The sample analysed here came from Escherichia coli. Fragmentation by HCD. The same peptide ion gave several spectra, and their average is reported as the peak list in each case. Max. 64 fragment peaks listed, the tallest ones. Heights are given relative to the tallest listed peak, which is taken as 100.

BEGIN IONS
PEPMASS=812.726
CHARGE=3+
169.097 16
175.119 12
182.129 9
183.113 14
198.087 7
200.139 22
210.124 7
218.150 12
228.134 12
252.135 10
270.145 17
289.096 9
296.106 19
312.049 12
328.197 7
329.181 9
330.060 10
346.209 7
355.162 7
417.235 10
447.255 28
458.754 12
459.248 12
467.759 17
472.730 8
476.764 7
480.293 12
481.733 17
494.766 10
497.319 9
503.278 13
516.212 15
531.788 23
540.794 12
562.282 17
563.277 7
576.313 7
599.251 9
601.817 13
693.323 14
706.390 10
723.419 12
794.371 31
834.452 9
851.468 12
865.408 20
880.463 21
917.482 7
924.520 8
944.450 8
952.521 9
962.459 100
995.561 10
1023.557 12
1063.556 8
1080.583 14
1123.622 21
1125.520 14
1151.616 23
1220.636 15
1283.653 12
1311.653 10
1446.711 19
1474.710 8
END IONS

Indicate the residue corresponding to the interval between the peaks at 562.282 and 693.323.
The gap comes to 131.041. The residue that fits is methionine (M), residue mass 131.040.

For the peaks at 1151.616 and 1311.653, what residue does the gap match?
A gap of 160.037 fits cysteine (C) with carbamidomethylation, residue mass 160.031.

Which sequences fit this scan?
{"QVIRPEQTAGAC[+57.0215]YPATMDTQAK": "very high, 99%"}

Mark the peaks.
int PA: 169.097
a2: 200.139
b2-H2O: 210.124
y2: 218.150
b2: 228.134
int PAT-H2O: 252.135
int PAT: 270.145
int GAC[+57.0215]: 289.096
y3-H2O: 328.197
y3-NH3: 329.181
y3: 346.209
int PEQ: 355.162
b7-H2O++: 417.235
y4: 447.255
b8-H2O++: 467.759
y9-H2O++: 472.730
b8++: 476.764
b4-NH3: 480.293
y9++: 481.733
b4: 497.319
b9-H2O++: 503.278
int PATMD: 516.212
b10-H2O++: 531.788
b10++: 540.794
y5: 562.282
y5 isotope: 563.277
b11++: 576.313
y6: 693.323
b6-NH3: 706.390
b6: 723.419
y7: 794.371
b7-NH3: 834.452
b7: 851.468
y8: 865.408
a8: 924.520
y9-H2O: 944.450
b8: 952.521
y9: 962.459
a9: 995.561
b9: 1023.557
b10-NH3: 1063.556
b10: 1080.583
a11: 1123.622
y10: 1125.520
b11: 1151.616
a12: 1283.653
b12: 1311.653
a13: 1446.711
b13: 1474.710

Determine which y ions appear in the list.
y2, y3, y4, y5, y6, y7, y8, y9 and y10.

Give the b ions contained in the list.
b2, b4, b6, b7, b8, b9, b10, b11, b12 and b13.

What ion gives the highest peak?
That's y9 at m/z 962.459, in other words the last 9 residues (PATMDTQAK), charge 1+.